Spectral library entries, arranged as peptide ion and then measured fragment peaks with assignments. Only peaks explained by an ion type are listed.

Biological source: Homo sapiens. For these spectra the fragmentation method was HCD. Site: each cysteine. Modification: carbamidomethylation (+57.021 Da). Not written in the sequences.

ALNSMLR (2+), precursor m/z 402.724
157.134/78 <a2>
158.093/3 <y1-NH3>
174.088/2 <int(NS-CO)>
175.120/18 <y1>
184.073/1 <int(NS-H2O)>
185.129/14 <b2>
191.086/1 <int(SM-CO)>
202.083/4 <int(NS)>
217.138/2 <int(ML-CO)>
219.081/2 <int(SM)>
228.135/2 <int(LN)>
245.133/1 <int(ML)>
271.177/8 <a3>
288.204/9 <y2>
301.660/1 <y5-H2O++>
315.114/2 <int(NSM-H2O)>
333.124/7 <int(NSM)>
419.245/9 <y3>
446.207/1 <int(LNSM)>
488.266/2 <y4-H2O>
489.253/2 <y4-NH3>
506.278/31 <y4>
602.310/10 <y5-H2O>
603.295/29 <y5-NH3>
620.321/100 <y5>
716.380/3 <y6-NH3>
733.407/3 <y6>
Reliability: secure